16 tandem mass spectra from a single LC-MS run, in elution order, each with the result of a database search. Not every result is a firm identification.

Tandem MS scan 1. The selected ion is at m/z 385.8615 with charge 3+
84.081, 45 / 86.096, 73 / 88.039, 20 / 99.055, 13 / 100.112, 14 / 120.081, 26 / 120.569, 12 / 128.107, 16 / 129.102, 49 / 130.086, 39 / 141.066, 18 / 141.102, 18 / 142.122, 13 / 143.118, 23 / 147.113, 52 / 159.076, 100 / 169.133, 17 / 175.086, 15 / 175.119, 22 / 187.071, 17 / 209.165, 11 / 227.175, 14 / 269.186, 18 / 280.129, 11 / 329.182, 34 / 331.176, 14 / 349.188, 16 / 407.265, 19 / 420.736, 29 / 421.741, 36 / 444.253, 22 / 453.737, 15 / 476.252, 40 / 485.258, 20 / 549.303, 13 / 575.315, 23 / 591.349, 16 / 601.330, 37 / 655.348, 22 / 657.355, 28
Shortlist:
1. DAEK(+57.02)TM(+15.99)FLK | moderate, 70%
Precursor neutral mass: 1154.563 Da
Peak labels:
* 147.11 = y1
* 407.27 = y3
* 655.35 = y5
* 420.74 = y6 2+
* 485.26 = y7 2+
* 187.07 = b2
* 129.10 = y1-H2O
* 130.09 = y1-NH3
* 591.35 = y5-CH4SO
* 476.25 = y7-H2O 2+
* 88.04 = a1
* 159.08 = a2
* 84.08 = Imm-K-NH3
* 86.10 = Imm-L/I
* 120.08 = Imm-F

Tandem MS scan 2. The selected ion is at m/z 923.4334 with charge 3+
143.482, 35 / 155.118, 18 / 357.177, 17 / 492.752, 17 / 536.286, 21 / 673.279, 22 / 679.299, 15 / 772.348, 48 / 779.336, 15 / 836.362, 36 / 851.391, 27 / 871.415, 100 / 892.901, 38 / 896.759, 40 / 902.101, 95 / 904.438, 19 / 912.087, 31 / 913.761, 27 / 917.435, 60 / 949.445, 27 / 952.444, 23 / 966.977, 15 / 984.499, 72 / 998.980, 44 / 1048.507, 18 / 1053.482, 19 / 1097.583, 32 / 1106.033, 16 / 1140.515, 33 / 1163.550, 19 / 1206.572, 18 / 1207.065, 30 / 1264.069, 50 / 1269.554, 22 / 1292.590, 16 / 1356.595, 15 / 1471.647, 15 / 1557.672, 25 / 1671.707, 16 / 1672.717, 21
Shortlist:
1. (+26.02)-SKDSNDVVILNSNSESTTGEENKM(+15.99)K | strong, 85%
Mods: an acetaldehyde adduct on the N-terminus and oxidation on M24; Share of listed intensity explained: 82%; Protein: Condensin complex subunit capg-1 (capg-1, G5EFJ4); Precursor neutral mass: 2767.278 Da; Stretches of unproven order: S1-K2, S4-N5, S12-N13, G19-E21, N22-K25
Peak labels:
* 536.29 = y4
* 851.39 = y7
* 952.44 = y8
* 1053.48 = y9
* 1140.52 = y10
* 1269.55 = y11
* 1356.60 = y12
* 1557.67 = y14
* 779.34 = y14 2+
* 1671.71 = y15
* 836.36 = y15 2+
* 892.90 = y16 2+
* 949.45 = y17 2+
* 998.98 = y18 2+
* 1048.51 = y19 2+
* 1106.03 = y20 2+
* 1206.57 = y22 2+
* 1264.07 = y23 2+
* 357.18 = b3
* 673.28 = b6
* 772.35 = b7
* 871.42 = b8
* 984.50 = b9
* 492.75 = b9 2+
* 1097.58 = b10
* 1292.59 = y12-CH4SO
* 966.98 = y18-CH4SO 2+
* 902.10 = precursor-CH4SO 3+
* 917.44 = precursor-H2O 3+
* 1207.07 = y22 2+ M+1
* 1672.72 = y15 M+1

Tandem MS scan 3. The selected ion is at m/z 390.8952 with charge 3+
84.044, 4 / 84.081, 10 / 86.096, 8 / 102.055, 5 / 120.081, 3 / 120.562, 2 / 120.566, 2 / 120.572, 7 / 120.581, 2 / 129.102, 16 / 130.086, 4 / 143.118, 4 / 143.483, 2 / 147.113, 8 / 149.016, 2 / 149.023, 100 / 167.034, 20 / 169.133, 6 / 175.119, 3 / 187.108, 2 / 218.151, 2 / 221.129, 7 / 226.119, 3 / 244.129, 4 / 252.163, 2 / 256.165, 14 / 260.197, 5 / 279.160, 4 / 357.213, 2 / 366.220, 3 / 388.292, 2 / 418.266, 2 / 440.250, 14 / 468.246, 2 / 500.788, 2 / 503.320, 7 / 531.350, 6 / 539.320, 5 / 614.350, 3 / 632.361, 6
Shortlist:
1. TLKD(-18.01)VEDKIK | weak, 50%
2. T(-18.01)LKDVEDKIK | very weak, 35%
Protein: Mitotic chromosome and X-chromosome-associated protein mix-1 (mix-1, Q09591); Precursor neutral mass: 1169.664 Da
Peak labels, taking the likeliest candidate:
* 147.11 = y1
* 260.20 = y2
* 388.29 = y3
* 503.32 = y4
* 252.16 = y4 2+
* 632.36 = y5
* 366.22 = y6 2+
* 440.25 = b4
* 539.32 = b5
* 129.10 = y1-H2O
* 130.09 = y1-NH3
* 614.35 = y5-H2O
* 357.21 = y6-H2O 2+
* 84.04 = Imm-E-H2O
* 84.08 = Imm-K-NH3
* 86.10 = Imm-L/I
* 102.06 = Imm-E

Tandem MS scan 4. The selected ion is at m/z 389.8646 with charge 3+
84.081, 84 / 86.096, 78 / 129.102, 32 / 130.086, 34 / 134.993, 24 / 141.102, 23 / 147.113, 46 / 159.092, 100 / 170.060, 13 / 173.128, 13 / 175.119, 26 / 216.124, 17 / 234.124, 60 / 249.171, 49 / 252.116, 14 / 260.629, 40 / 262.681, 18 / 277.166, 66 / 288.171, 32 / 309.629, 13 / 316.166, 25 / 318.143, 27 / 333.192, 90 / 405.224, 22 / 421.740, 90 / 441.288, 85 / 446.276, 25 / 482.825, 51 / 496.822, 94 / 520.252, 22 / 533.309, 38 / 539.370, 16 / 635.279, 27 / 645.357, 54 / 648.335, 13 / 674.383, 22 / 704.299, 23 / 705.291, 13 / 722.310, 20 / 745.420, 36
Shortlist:
1. (+26.02)-IHQDDSLWK | moderate, 75%
Precursor neutral mass: 1166.572 Da
Peak labels:
* 147.11 = y1
* 333.19 = y2
* 446.28 = y3
* 533.31 = y4
* 648.34 = y5
* 277.17 = b2
* 405.22 = b3
* 520.25 = b4
* 260.63 = b4 2+
* 635.28 = b5
* 318.14 = b5 2+
* 722.31 = b6
* 129.10 = y1-H2O
* 130.09 = y1-NH3
* 316.17 = y2-NH3
* 252.12 = b4-NH3 2+
* 309.63 = b5-NH3 2+
* 704.30 = b6-H2O
* 705.29 = b6-NH3
* 249.17 = a2
* 84.08 = Imm-K-NH3
* 86.10 = Imm-L/I
* 159.09 = Imm-W

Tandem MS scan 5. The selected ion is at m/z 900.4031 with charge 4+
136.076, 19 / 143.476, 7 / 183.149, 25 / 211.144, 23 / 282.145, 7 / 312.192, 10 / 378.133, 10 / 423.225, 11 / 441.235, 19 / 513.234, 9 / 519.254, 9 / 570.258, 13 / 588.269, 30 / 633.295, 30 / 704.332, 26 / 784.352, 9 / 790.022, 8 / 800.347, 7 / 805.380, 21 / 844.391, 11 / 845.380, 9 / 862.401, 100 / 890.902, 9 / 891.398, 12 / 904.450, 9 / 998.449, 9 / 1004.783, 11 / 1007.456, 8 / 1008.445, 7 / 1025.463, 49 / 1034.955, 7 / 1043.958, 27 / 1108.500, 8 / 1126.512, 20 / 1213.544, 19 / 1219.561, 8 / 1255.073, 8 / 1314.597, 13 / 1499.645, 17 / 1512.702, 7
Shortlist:
1. (+26.02)-ALTEM(+15.99)PDYQAADERPNNQPTTSTYGTANTENR | weak, 40%
Precursor neutral mass: 3597.583 Da
Peak labels:
* 519.25 = y4
* 633.30 = y5
* 704.33 = y6
* 805.38 = y7
* 862.40 = y8
* 1025.46 = y9
* 513.23 = y9 2+
* 1126.51 = y10
* 1213.54 = y11
* 1314.60 = y12
* 1512.70 = y14
* 211.14 = b2
* 312.19 = b3
* 441.24 = b4
* 588.27 = b5
* 800.35 = b7
* 1043.96 = b18 2+
* 844.39 = y8-H2O
* 845.38 = y8-NH3
* 1007.46 = y9-H2O
* 1008.45 = y9-NH3
* 1108.50 = y10-H2O
* 423.23 = b4-H2O
* 570.26 = b5-H2O
* 1034.96 = b18-H2O 2+
* 183.15 = a2
* 378.13 = internal TEM(+15.99)
* 136.08 = Imm-Y

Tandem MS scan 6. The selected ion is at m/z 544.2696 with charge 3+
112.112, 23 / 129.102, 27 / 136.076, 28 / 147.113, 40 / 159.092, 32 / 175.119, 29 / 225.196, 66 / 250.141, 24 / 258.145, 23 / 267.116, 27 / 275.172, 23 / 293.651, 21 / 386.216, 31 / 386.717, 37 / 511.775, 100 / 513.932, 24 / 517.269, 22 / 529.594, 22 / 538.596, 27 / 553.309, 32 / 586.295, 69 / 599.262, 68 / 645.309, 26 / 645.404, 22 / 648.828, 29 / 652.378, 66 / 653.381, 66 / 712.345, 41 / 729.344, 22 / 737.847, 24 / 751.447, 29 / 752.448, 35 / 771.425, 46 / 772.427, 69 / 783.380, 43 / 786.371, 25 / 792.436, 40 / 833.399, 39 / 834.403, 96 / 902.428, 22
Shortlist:
1. RRE(+57.02)YWALTYC(+57.02)R | weak, 60%
2. (+57.02)-RREYWALTYC(+57.02)R | very weak, 10%
Precursor neutral mass: 1629.787 Da
Peak labels, taking the likeliest candidate:
* 175.12 = y1
* 599.26 = y4
* 712.35 = y5
* 783.38 = y6
* 737.85 = y10 2+
* 250.14 = b3 2+
* 648.83 = b9 2+
* 645.31 = b4-NH3
* 902.43 = b6-NH3
* 538.60 = precursor-NH3 3+
* 136.08 = Imm-Y
* 159.09 = Imm-W

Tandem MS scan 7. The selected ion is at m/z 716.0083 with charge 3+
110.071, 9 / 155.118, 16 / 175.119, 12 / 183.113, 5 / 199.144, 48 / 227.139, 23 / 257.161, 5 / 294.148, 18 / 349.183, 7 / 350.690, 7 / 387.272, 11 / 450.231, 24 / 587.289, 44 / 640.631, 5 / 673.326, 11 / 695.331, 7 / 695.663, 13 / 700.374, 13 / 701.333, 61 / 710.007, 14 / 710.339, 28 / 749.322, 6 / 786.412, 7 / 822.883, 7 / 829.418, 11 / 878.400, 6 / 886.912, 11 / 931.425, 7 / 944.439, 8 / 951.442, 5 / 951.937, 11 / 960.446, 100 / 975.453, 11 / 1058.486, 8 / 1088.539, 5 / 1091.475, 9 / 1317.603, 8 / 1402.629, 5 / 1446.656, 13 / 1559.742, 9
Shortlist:
1. (+26.02)-TVFQSRDDINDEIHTSSR | strong, 85%
Mods: an acetaldehyde adduct on the N-terminus; Share of listed intensity explained: 74%; Protein: Condensin complex subunit capg-1 (capg-1, G5EFJ4); Precursor neutral mass: 2145.003 Da; Stretches of unproven order: T1-V2, S5-D8
Peak labels:
* 175.12 = y1
* 349.18 = y3
* 450.23 = y4
* 587.29 = y5
* 294.15 = y5 2+
* 700.37 = y6
* 350.69 = y6 2+
* 829.42 = y7
* 944.44 = y8
* 1058.49 = y9
* 822.88 = y14 2+
* 886.91 = y15 2+
* 960.45 = y16 2+
* 640.63 = y16 3+
* 227.14 = b2
* 975.45 = b8
* 1088.54 = b9
* 1317.60 = b11
* 1446.66 = b12
* 1559.74 = b13
* 878.40 = y15-NH3 2+
* 951.44 = y16-H2O 2+
* 951.94 = y16-NH3 2+
* 199.14 = a2
* 710.01 = precursor-H2O 3+
* 710.34 = precursor-NH3 3+
* 110.07 = Imm-H

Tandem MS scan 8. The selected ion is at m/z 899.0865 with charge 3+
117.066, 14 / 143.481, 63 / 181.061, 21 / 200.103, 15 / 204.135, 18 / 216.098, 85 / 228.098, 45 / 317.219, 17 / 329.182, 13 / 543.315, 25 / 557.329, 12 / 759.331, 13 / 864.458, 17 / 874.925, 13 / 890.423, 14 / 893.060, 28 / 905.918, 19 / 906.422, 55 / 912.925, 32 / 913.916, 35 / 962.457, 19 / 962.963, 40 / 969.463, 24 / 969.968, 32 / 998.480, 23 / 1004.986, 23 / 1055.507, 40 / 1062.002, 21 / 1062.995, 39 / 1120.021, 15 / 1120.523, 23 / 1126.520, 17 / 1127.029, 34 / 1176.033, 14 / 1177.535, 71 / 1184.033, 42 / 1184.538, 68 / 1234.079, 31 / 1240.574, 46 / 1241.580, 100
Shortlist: unknown
Precursor neutral mass: 2694.238 Da

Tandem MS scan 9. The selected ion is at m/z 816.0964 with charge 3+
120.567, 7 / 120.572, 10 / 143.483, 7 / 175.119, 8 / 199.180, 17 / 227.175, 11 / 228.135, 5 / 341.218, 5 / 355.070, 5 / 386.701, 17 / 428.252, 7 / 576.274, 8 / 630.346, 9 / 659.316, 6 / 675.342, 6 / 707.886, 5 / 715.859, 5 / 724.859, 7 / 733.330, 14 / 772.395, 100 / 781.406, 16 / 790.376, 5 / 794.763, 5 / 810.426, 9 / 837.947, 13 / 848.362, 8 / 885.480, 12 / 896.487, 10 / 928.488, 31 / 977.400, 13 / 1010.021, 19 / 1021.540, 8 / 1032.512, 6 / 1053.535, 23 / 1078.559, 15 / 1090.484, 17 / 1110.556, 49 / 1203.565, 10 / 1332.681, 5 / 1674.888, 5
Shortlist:
1. LIETSMPT(-18.01)VLSM(+15.99)LFNTEPLRR | very weak, 20%
2. LIETSMPTVLS(-18.01)M(+15.99)LFNTEPLRR | very weak, 10%
Precursor neutral mass: 2445.267 Da
Peak labels, taking the likeliest candidate:
* 175.12 = y1
* 885.48 = y7
* 1674.89 = y14
* 837.95 = y14 2+
* 1110.56 = y19 2+
* 227.18 = b2
* 675.34 = b6
* 772.40 = b7
* 1078.56 = y19-CH4SO 2+
* 199.18 = a2
* 794.76 = precursor-CH4SO 3+
* 810.43 = precursor-NH3 3+

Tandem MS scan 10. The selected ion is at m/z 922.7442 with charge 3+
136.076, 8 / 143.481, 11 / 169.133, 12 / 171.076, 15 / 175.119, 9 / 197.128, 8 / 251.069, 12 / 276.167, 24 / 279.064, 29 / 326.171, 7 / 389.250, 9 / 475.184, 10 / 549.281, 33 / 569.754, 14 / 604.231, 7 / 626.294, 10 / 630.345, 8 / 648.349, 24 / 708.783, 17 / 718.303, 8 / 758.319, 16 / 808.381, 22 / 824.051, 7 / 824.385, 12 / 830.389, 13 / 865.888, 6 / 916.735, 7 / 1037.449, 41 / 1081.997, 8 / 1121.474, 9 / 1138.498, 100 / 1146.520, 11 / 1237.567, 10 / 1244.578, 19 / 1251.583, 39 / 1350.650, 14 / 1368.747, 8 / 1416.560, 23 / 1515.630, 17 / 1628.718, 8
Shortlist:
1. DM(+31.99)PVENYDKYEVLTDNC(+57.02)VC(+57.02)ITR | strong, 85%
Mods: dioxidation on M2, carbamidomethylation on C17 and carbamidomethylation on C19; Share of listed intensity explained: 87%; Protein: Chromosome condensation protein dpy-27 (dpy-27, P48996); Precursor neutral mass: 2765.211 Da; Stretches of unproven order: D1-M2, P3-V4, N6-E11, D15-N16
Peak labels:
* 175.12 = y1
* 276.17 = y2
* 389.25 = y3
* 549.28 = y4
* 648.35 = y5
* 808.38 = y6
* 1037.45 = y8
* 1138.50 = y9
* 569.75 = y9 2+
* 1251.58 = y10
* 626.29 = y10 2+
* 1350.65 = y11
* 1082.00 = y17 2+
* 1146.52 = y18 2+
* 1244.58 = y20 2+
* 279.06 = b2
* 475.18 = b4
* 604.23 = b5
* 1416.56 = b11
* 708.78 = b11 2+
* 1515.63 = b12
* 758.32 = b12 2+
* 1628.72 = b13
* 1121.47 = y9-NH3
* 251.07 = a2
* 916.74 = precursor-H2O 3+
* 169.13 = internal PV-CO
* 197.13 = internal PV
* 326.17 = internal PVE
* 718.30 = internal PVENYD
* 136.08 = Imm-Y

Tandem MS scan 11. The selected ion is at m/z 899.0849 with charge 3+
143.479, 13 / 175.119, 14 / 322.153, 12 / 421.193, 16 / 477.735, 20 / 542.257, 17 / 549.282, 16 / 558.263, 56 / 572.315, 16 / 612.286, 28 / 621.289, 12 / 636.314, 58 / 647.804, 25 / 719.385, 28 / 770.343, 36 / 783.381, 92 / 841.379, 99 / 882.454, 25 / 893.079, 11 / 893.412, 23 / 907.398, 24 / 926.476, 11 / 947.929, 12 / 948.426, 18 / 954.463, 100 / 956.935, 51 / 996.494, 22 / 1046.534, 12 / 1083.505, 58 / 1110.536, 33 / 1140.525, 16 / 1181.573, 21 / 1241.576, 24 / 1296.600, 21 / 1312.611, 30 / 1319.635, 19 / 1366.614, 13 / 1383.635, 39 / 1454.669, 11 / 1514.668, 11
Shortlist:
1. (+57.02)-RTQDPDAIEGTASDANNVFSNLM(+15.99)R | weak, 40%
2. RTQD(+57.02)PDAIEGTASDANNVFSNLM(+15.99)R | very weak, 30%
Precursor neutral mass: 2694.233 Da
Peak labels, taking the likeliest candidate:
* 175.12 = y1
* 322.15 = y2
* 549.28 = y4
* 636.31 = y5
* 783.38 = y6
* 882.45 = y7
* 996.49 = y8
* 1110.54 = y9
* 1181.57 = y10
* 1296.60 = y11
* 1383.64 = y12
* 1454.67 = y13
* 558.26 = b4
* 770.34 = b6
* 841.38 = b7
* 421.19 = b7 2+
* 954.46 = b8
* 477.74 = b8 2+
* 1083.51 = b9
* 542.26 = b9 2+
* 1140.53 = b10
* 1241.58 = b11
* 621.29 = b11 2+
* 1312.61 = b12
* 1514.67 = b14
* 907.40 = b17 2+
* 956.94 = b18 2+
* 572.32 = y5-CH4SO
* 719.39 = y6-CH4SO
* 1046.53 = y9-CH4SO
* 1319.64 = y12-CH4SO
* 1366.61 = y12-NH3
* 612.29 = b11-H2O 2+
* 647.80 = b12-H2O 2+
* 947.93 = b18-H2O 2+
* 948.43 = b18-NH3 2+
* 893.08 = precursor-H2O 3+
* 893.41 = precursor-NH3 3+

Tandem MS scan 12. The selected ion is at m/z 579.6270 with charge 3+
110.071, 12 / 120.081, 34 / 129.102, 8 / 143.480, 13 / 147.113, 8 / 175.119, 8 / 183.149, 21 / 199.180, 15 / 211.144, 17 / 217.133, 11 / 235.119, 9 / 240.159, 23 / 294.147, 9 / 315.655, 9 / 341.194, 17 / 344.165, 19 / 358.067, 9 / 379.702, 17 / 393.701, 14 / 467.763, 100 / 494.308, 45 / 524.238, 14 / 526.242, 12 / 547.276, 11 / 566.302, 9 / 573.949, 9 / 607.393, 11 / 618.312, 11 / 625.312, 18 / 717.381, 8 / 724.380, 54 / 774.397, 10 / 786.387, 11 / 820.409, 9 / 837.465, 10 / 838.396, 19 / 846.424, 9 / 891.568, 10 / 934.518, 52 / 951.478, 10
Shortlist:
1. PFTFHGVISNITEM(+15.99)K | very strong, 99%
Mods: oxidation on M14; Share of listed intensity explained: 30%; Protein: Zinc finger protein sdc-3 (sdc-3, P34706); Precursor neutral mass: 1735.859 Da; Stretches of unproven order: F2-H5, S9-I11, T12-E13
Peak labels:
* 147.11 = y1
* 294.15 = y2
* 524.24 = y4
* 838.40 = y7
* 951.48 = y8
* 820.41 = y14 2+
* 547.28 = y14 3+
* 315.66 = b5 2+
* 344.17 = b6 2+
* 786.39 = b7
* 393.70 = b7 2+
* 129.10 = y1-H2O
* 774.40 = y7-CH4SO
* 217.13 = a2
* 573.95 = precursor-NH3 3+
* 110.07 = Imm-H
* 120.08 = Imm-F

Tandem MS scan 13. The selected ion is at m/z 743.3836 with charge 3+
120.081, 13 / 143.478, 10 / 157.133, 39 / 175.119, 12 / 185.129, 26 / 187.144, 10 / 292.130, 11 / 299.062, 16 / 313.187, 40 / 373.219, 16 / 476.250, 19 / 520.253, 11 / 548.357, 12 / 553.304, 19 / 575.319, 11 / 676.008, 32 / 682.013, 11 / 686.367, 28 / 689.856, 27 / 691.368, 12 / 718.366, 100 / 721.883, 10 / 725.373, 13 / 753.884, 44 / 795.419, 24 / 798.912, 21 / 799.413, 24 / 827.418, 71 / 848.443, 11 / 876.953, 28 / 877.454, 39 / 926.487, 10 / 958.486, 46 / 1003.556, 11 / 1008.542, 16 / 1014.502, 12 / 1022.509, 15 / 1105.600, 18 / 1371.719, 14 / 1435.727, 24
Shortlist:
1. AIQYVFAPDVM(+15.99)EK(+57.02)DFLLR | very weak, 15%
2. AIQYVFAPDVM(+15.99)EKD(+57.02)FLLR | very weak, 5%
3. AIQYVFAPDVM(+15.99)E(+57.02)KDFLLR | very weak, 5%
4. AIQYVFAPD(+57.02)VM(+15.99)EKDFLLR | very weak, 5%
Precursor neutral mass: 2227.129 Da
Peak labels, taking the likeliest candidate:
* 175.12 = y1
* 548.36 = y4
* 1435.73 = y11
* 718.37 = y11 2+
* 753.88 = y12 2+
* 827.42 = y13 2+
* 876.95 = y14 2+
* 958.49 = y15 2+
* 1022.51 = y16 2+
* 682.01 = y16 3+
* 185.13 = b2
* 313.19 = b3
* 476.25 = b4
* 575.32 = b5
* 1371.72 = y11-CH4SO
* 686.37 = y11-CH4SO 2+
* 721.88 = y12-CH4SO 2+
* 795.42 = y13-CH4SO 2+
* 926.49 = y15-CH4SO 2+
* 157.13 = a2
* 292.13 = internal QY
* 120.08 = Imm-F
* 877.45 = y14 2+ M+1

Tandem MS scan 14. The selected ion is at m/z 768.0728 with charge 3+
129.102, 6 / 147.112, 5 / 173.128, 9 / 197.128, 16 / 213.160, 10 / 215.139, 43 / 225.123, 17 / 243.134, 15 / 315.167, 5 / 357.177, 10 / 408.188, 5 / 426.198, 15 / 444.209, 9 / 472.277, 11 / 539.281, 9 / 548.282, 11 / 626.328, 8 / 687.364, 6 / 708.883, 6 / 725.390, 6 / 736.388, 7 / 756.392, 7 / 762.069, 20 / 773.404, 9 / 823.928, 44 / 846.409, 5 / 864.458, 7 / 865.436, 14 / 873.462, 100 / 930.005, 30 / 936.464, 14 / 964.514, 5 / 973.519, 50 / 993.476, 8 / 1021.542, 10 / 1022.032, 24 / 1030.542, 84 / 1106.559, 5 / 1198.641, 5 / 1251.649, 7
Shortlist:
1. (+42.01)-SLNSIVTELENKRIDWQSK | strong, 85%
Mods: acetylation on the N-terminus; Share of listed intensity explained: 81%; Protein: Chromosome condensation protein dpy-27 (dpy-27, P48996); Precursor neutral mass: 2301.197 Da; Stretches of unproven order: S1-L2, L9-D15, W16-S18
Peak labels:
* 147.11 = y1
* 548.28 = y4
* 708.88 = y11 2+
* 773.40 = y12 2+
* 823.93 = y13 2+
* 873.46 = y14 2+
* 930.01 = y15 2+
* 973.52 = y16 2+
* 1030.54 = y17 2+
* 687.36 = y17 3+
* 243.13 = b2
* 357.18 = b3
* 444.21 = b4
* 129.10 = y1-H2O
* 864.46 = y14-H2O 2+
* 964.51 = y16-H2O 2+
* 1021.54 = y17-H2O 2+
* 1022.03 = y17-NH3 2+
* 225.12 = b2-H2O
* 426.20 = b4-H2O
* 539.28 = b5-H2O
* 215.14 = a2
* 762.07 = precursor-H2O 3+
* 213.16 = internal IV
* 315.17 = internal LNS

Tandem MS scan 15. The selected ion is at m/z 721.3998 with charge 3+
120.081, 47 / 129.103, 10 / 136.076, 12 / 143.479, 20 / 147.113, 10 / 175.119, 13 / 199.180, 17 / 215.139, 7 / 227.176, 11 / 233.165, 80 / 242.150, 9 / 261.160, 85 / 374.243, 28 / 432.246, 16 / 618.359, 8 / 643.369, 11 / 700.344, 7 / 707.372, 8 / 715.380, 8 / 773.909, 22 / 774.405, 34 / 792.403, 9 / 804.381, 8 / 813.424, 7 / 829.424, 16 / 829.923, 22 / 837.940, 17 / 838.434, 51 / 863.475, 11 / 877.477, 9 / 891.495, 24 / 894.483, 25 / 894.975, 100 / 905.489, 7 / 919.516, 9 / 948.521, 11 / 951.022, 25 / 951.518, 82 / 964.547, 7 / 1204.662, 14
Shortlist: not identified
Precursor neutral mass: 2161.178 Da

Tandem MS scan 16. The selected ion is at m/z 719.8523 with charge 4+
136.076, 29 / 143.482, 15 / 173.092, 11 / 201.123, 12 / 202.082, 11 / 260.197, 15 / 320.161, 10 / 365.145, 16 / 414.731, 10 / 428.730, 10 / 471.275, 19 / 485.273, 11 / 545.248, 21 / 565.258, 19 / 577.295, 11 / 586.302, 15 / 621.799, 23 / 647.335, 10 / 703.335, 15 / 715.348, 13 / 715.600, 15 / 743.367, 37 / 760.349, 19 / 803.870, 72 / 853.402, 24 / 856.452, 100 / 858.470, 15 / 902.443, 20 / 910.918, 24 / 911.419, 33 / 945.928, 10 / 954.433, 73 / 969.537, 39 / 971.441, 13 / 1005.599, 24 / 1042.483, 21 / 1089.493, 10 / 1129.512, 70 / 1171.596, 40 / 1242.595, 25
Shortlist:
1. ATDLRADLLSDVSNYISADDTAH(+57.02)DLK | very weak, 35%
2. ATDLRADLLSDVSNYISAD(+57.02)DTAHDLK | very weak, 15%
3. ATDLRADLLSDVSNYISADD(+57.02)TAHDLK | very weak, 15%
4. ATDLRADLLSDVSNYISADDTAHD(+57.02)LK | very weak, 15%
Precursor neutral mass: 2875.380 Da
Peak labels, taking the likeliest candidate:
* 260.20 = y2
* 971.44 = y8
* 1042.48 = y9
* 1129.51 = y10
* 565.26 = y10 2+
* 1242.60 = y11
* 621.80 = y11 2+
* 703.34 = y12 2+
* 760.35 = y13 2+
* 803.87 = y14 2+
* 853.40 = y15 2+
* 910.92 = y16 2+
* 954.43 = y17 2+
* 173.09 = b2
* 743.37 = b7
* 856.45 = b8
* 428.73 = b8 2+
* 969.54 = b9
* 485.27 = b9 2+
* 1171.60 = b11
* 586.30 = b11 2+
* 945.93 = y17-NH3 2+
* 577.30 = b11-H2O 2+
* 715.35 = precursor-H2O 4+
* 715.60 = precursor-NH3 4+
* 201.12 = internal LS
* 202.08 = internal SN
* 365.15 = internal SNY
* 136.08 = Imm-Y
* 911.42 = y16 2+ M+1

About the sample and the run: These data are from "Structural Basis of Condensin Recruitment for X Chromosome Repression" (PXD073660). The specimen is from Caenorhabditis elegans. Conditions of this sample: treatment: BS3 cross-linking; dose: 0.5 mM BS3; extract: in-gel trypsin digest of cross-linked bands. Proteins were cut into peptides with trypsin. The measurements were made on Orbitrap Ascend.